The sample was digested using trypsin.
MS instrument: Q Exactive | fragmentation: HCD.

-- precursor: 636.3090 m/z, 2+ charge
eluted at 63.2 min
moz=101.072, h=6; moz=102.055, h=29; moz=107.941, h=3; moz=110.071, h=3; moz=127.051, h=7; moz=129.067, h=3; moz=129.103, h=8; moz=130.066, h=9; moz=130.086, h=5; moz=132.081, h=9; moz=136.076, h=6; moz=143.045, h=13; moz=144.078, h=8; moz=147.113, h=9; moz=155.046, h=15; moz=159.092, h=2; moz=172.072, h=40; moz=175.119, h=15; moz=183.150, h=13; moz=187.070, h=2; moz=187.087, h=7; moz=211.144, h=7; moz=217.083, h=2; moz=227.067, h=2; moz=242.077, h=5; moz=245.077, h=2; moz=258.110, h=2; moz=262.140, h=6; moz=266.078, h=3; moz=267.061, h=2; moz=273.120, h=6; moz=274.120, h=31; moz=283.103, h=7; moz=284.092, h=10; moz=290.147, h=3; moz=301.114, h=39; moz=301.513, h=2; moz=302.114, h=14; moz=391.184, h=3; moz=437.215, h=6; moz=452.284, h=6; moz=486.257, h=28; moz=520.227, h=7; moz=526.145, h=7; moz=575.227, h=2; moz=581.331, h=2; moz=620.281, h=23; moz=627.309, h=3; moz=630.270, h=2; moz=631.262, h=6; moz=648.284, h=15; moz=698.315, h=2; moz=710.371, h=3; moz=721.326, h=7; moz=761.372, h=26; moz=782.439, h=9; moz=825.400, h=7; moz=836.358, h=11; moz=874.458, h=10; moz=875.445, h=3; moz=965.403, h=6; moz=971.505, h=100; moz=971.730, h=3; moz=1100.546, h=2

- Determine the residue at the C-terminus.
  Lysine [K].

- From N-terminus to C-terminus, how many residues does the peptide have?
  11 residues.

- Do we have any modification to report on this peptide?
  No.

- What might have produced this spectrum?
  NGEPLLQEEDK
Est. probability: 0.99

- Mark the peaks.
  y1: 147.113
y2: 262.140
y3: 391.184
y4: 520.227
y5: 648.284
y6: 761.372
y7: 874.458
y8: 971.505
y8^2+: 486.257
y9: 1100.546
b2: 172.072
b3: 301.114
y1-H2O: 129.103
y1-NH3: 130.086
y5-H2O: 630.270
y5-NH3: 631.262
b2-NH3: 155.046
b3-H2O: 283.103
b3-NH3: 284.092
a2: 144.078
a3: 273.120
prec-H2O^2+: 627.309
PL-CO internal: 183.150
GE internal: 187.070
PL internal: 211.144
ED-CO internal: 217.083
ED-H2O internal: 227.067
ED internal: 245.077
QE internal: 258.110
PLLQE internal: 581.331
PLLQEE internal: 710.371
imm Q: 101.072
imm E: 102.055

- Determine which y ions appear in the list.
  y1, y2, y3, y4, y5, y6, y7, y8 and y9.

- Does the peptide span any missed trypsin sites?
  No.

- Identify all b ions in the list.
  b2 and b3.

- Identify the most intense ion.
  That's y8 at m/z 971.505, in other words the last 8 residues (PLLQEEDK), charge 1+.